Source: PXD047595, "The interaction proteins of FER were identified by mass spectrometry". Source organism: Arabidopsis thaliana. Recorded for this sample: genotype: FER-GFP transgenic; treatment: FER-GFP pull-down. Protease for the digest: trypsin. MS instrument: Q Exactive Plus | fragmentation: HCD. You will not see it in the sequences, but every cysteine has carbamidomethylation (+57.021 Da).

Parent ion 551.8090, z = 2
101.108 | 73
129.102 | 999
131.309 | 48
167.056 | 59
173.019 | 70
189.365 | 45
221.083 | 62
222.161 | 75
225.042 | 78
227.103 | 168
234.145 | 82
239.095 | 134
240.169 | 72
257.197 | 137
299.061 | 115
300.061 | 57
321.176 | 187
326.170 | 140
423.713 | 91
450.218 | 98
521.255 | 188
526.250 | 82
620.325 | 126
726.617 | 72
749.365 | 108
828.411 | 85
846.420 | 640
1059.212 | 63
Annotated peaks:
* 101.11 = a1
* 129.10 = y1-H2O
* 227.10 = internal PE
* 234.15 = y2
* 240.17 = b2-NH3
* 257.20 = b2
* 321.18 = y3
* 326.17 = internal PEV
* 423.71 = y8²⁺
* 450.22 = y4
* 521.26 = y5
* 526.25 = internal PEVAE
* 620.33 = y6
* 749.37 = y7
* 828.41 = y8-H2O
* 846.42 = y8
Proposed sequence: KKPEVAESSK
Conf.: near certain, 99%
Molecular formula: C47H83N13O17 | Theoretical neutral mass: 1101.6030 Da | Error: +0.4 ppm | Share of listed intensity explained: 79% | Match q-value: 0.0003 | Precursor neutral mass: 1101.603 Da